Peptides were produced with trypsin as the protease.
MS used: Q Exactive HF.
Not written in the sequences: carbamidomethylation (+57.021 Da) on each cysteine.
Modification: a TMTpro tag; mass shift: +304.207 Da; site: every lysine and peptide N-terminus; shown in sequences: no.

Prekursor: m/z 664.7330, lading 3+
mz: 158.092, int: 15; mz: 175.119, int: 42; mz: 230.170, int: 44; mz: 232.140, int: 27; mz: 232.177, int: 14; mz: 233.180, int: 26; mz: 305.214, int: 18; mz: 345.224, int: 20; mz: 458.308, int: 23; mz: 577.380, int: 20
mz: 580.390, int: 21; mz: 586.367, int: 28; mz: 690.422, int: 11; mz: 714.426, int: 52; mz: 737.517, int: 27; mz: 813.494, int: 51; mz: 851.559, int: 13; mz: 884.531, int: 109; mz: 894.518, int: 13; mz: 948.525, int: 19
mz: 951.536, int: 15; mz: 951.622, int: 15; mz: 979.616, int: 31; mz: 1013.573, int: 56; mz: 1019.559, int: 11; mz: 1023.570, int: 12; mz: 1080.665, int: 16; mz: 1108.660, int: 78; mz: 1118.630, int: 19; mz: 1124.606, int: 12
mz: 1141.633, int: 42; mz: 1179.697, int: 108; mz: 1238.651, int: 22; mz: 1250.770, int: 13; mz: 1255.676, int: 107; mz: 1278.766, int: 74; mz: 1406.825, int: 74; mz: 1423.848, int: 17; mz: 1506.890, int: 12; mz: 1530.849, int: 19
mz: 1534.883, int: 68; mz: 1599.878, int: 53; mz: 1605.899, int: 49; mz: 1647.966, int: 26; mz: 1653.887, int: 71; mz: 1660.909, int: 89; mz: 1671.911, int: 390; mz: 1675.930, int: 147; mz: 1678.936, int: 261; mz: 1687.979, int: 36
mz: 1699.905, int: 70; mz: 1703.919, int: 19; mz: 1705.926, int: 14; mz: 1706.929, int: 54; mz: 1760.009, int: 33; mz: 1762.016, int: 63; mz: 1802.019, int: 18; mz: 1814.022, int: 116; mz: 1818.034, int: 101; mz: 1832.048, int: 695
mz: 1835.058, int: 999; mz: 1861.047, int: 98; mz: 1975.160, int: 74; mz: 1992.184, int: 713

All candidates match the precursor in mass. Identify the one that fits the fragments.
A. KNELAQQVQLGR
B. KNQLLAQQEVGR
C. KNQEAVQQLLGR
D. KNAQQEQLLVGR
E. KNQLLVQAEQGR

The answer is KNQEAVQQLLGR, option C. Count the b and y ions that match: 8 for A, 8 for B, 20 for C, 6 for D and 8 for E.

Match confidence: 99%
Fragment ions: 158.09 -> y1-NH3, 175.12 -> y1, 232.14 -> y2, 305.21 -> cleaved tag, 345.22 -> y3, 458.31 -> y4, 586.37 -> y5, 714.43 -> y6, 737.52 -> b1, 813.49 -> y7, 851.56 -> b2, 884.53 -> y8, 951.62 -> a3, 979.62 -> b3, 1013.57 -> y9, 1080.67 -> a4, 1108.66 -> b4, 1124.61 -> y10-NH3, 1141.63 -> y10, 1179.70 -> b5, 1238.65 -> y11-NH3, 1250.77 -> a6, 1255.68 -> y11, 1278.77 -> b6, 1406.83 -> b7, 1506.89 -> a8, 1534.88 -> b8, 1647.97 -> b9, 1992.18 -> prec